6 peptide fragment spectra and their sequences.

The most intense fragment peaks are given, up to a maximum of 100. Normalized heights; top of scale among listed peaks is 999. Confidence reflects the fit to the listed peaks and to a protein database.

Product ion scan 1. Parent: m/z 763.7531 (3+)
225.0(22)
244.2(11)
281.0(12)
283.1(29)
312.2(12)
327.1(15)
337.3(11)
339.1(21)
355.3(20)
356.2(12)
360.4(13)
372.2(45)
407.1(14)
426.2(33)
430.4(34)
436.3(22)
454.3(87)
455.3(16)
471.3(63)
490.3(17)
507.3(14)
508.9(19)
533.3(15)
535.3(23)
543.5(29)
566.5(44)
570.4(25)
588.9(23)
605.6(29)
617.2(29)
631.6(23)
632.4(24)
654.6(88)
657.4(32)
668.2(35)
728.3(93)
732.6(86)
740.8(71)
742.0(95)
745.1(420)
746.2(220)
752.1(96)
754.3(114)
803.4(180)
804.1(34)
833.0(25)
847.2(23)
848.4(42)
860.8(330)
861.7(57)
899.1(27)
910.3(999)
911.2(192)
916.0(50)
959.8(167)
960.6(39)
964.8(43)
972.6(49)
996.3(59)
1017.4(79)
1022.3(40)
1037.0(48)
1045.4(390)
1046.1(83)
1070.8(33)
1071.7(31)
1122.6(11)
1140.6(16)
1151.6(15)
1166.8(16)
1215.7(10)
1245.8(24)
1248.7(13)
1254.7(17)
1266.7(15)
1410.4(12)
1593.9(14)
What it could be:
- SLGNVVDPLEVINGVSLEGLHK 0.90
Peak labels: {"910.3": "y17 2+", "745.1": "b15-H2O 2+", "1045.4": "y20 2+", "860.8": "y16 2+", "803.4": "y15 2+", "959.8": "y18 2+", "454.3": "y4", "471.3": "b5", "372.2": "b4", "668.2": "b7-NH3", "657.4": "a7", "570.4": "b6", "436.3": "y4-H2O", "355.3": "b4-NH3", "455.3": "y4 isotope", "1166.8": "y11", "1593.9": "b16"}

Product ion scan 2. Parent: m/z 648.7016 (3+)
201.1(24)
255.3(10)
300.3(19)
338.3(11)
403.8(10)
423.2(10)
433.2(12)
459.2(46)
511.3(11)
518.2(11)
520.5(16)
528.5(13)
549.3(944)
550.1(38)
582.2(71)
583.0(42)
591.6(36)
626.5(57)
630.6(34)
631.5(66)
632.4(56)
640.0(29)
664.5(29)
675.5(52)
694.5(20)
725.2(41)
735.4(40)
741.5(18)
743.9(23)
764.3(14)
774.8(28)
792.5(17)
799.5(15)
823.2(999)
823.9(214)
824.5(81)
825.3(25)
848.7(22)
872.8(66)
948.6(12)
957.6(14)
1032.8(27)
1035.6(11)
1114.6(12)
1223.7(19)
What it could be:
- SLVPVVSKPSSGLSFGNIR 0.99
Peak labels: {"823.2": "y16 2+", "549.3": "y16 3+", "582.2": "y17 3+", "872.8": "y17 2+", "626.5": "b13 2+", "459.2": "y4", "725.2": "y14 2+", "664.5": "b7-H2O", "774.8": "y15 2+", "201.1": "b2"}

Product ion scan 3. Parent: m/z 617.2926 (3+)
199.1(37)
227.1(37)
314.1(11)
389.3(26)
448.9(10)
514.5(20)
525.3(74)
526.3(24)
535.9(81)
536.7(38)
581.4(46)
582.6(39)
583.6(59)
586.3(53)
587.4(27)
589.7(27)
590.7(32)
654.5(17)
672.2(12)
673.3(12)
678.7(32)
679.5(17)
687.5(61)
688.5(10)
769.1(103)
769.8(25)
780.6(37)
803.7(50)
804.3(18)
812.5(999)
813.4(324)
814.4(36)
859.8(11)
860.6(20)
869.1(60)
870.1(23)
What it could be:
- LLSYQSDEELM(+15.99)PHSGK 0.90
Peak labels: {"812.5": "y14 2+", "769.1": "y13 2+", "535.9": "y14-H2O 3+", "525.3": "y5", "687.5": "y12 2+", "869.1": "y15 2+", "227.1": "b2", "780.6": "b13 2+", "199.1": "a2", "526.3": "y5 isotope"}

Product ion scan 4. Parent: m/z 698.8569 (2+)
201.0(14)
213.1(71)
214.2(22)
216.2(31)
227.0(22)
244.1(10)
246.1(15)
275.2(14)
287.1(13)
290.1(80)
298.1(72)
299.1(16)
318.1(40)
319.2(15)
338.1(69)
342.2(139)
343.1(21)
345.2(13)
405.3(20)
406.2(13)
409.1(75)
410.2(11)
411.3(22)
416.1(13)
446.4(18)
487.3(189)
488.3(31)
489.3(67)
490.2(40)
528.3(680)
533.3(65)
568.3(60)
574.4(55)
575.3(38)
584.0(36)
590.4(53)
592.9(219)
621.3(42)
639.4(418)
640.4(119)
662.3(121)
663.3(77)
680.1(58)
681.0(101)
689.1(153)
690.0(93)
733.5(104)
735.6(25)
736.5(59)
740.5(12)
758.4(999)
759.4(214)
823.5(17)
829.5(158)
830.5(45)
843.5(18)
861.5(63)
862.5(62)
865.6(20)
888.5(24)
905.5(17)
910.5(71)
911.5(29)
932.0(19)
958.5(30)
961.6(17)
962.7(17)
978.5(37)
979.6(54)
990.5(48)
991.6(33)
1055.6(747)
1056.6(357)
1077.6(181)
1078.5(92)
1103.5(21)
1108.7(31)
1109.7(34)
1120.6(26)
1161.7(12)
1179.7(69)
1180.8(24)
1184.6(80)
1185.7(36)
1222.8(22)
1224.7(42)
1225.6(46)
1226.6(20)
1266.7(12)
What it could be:
- IVEPEAPSSPSQR 0.99
Peak labels: {"758.4": "y7", "1055.6": "y10", "528.3": "y10 2+", "639.4": "b6", "1056.6": "y10 isotope", "592.9": "y11 2+", "759.4": "y7 isotope", "487.3": "y4", "829.5": "y8", "342.2": "b3", "640.4": "b6 isotope", "1184.6": "y11", "910.5": "b9", "213.1": "b2", "568.3": "b5", "736.5": "b7", "574.4": "y5", "830.5": "y8 isotope", "621.3": "b6-H2O", "1185.7": "y11 isotope", "488.3": "y4 isotope", "958.5": "y9", "911.5": "b9 isotope", "411.3": "a4", "1222.8": "b12"}

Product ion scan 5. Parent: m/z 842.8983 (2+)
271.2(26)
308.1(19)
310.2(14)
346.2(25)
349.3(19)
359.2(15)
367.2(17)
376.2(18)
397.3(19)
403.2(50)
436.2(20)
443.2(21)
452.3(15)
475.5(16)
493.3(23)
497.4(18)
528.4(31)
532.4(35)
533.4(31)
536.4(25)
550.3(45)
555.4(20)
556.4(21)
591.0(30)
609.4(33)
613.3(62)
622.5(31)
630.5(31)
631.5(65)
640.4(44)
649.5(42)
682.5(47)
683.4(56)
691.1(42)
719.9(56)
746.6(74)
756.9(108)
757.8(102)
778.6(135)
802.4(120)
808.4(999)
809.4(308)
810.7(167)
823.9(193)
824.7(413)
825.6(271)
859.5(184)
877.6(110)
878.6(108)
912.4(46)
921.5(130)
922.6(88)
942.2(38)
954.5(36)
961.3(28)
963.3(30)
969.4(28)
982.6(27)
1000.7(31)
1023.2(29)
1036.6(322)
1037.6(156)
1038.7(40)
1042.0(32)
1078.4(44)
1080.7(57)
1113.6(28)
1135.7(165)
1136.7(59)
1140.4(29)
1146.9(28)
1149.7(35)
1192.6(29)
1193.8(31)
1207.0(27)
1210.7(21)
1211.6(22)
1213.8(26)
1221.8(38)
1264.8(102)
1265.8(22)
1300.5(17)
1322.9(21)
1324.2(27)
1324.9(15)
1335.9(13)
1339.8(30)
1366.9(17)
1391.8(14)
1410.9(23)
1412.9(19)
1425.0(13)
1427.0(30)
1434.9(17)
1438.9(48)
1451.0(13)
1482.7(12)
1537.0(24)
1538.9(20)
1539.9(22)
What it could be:
- FSSVEVDLPAM(+15.99)M(+15.99)AQK 0.99
Peak labels: {"808.4": "y7", "1036.6": "y9", "809.4": "y7 isotope", "859.5": "b8-H2O", "1135.7": "y10", "1037.6": "y9 isotope", "921.5": "y8", "877.6": "b8", "1264.8": "y11", "922.6": "y8 isotope", "631.5": "b6-H2O", "1136.7": "y10 isotope", "682.5": "y12 2+", "550.3": "b5", "640.4": "y5", "649.5": "b6", "532.4": "b5-H2O", "1339.8": "b12", "1192.6": "b11", "1410.9": "b13", "493.3": "y4", "1539.9": "b14 isotope", "1265.8": "y11 isotope", "1538.9": "b14"}

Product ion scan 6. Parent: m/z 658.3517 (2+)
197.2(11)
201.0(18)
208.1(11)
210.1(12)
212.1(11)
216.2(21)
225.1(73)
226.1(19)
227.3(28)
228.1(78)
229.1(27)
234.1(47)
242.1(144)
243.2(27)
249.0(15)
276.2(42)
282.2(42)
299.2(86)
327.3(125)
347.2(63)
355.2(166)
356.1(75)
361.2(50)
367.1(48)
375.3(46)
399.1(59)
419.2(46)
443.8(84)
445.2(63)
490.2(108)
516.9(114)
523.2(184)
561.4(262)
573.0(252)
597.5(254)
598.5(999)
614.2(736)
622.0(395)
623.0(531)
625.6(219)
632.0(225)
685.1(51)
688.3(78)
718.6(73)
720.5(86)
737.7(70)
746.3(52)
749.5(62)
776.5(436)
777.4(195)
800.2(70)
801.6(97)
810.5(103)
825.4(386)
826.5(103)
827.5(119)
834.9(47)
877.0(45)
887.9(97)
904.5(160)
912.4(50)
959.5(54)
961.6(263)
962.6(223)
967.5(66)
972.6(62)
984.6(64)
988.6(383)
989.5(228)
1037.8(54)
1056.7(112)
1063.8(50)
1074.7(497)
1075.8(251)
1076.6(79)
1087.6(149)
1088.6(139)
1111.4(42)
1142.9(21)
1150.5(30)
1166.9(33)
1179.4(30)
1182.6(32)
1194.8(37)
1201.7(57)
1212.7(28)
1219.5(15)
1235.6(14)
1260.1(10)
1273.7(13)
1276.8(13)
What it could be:
- IQLGQGSAGEVTR 0.99
Peak labels: {"1074.7": "y11", "776.5": "y8", "961.6": "y10", "561.4": "y5", "597.5": "b6", "1075.8": "y11 isotope", "777.4": "y8 isotope", "523.2": "b5-NH3", "355.2": "b3", "904.5": "y9", "242.1": "b2", "327.3": "a3", "443.8": "y9-H2O 2+", "225.1": "b2-NH3", "375.3": "y3", "276.2": "y2"}

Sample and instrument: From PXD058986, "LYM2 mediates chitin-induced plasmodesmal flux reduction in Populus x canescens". The sample was sourced from Populus tremula x Populus alba. The study asks whether poplar LYM2 paralogs and PcLYM2-2 splice variants are made as proteins and bind chitin. Leaf protein extracts of soil-grown grey poplar were enriched on chitin magnetic beads, and the pull-downs were separated by SDS-PAGE, digested in-gel and analysed by LC-MS/MS; there is no control group. Digest: trypsin. MS/MS acquired on LTQ Orbitrap Velos. MS2 resolution: low (0.5 m/z tolerance).